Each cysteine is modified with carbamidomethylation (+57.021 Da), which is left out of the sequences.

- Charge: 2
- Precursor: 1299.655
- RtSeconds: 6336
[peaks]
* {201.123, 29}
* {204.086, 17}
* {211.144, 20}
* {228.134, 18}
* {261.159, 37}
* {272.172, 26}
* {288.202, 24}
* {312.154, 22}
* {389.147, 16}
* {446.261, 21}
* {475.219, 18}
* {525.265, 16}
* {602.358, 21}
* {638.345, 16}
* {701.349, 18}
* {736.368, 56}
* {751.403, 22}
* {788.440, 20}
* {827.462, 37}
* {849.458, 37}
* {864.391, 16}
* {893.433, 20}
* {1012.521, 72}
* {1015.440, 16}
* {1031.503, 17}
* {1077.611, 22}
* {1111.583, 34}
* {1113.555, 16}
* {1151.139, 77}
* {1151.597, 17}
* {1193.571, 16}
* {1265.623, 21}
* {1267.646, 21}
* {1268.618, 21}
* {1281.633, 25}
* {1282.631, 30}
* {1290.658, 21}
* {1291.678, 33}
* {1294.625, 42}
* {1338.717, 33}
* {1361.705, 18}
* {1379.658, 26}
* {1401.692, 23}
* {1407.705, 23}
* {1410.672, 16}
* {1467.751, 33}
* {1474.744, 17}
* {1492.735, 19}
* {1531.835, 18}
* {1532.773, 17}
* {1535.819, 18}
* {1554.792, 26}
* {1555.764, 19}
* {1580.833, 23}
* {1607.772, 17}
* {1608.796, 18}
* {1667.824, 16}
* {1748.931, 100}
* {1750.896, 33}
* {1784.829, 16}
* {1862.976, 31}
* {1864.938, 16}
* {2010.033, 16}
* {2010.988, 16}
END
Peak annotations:
1748.931  y15+
1012.521  y8+
736.368  y6+
849.458  y7+
1111.583  y9+
1338.717  y11+
1467.751  y12+
1862.976  y16+
201.123  b2+
288.202  y2+
1580.833  y13+
1290.658  precursor-H2O++
389.147  internal MEQ
525.265  internal PALEN
638.345  internal PALENL
2010.033  y17+
Top hit: SIMEQFNPALENLVYLGNNYLR (99%)
Mods: none; Theoretical neutral mass: 2597.2948 Da; Matched intensity: 34%; Cleavages seen: 12 of 21; Organism: Mus musculus; Measured neutral mass: 2597.295 Da

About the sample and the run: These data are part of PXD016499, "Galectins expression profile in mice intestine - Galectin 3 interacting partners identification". Organism(s): Mus musculus. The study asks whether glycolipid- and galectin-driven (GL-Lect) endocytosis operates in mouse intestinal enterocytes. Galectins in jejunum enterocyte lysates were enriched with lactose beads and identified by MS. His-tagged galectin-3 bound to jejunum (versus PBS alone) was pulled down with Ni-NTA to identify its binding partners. Experimental condition: strain: C57BL/6; material: jejunum enterocytes. Protease used: trypsin. The method of fragmentation was HCD.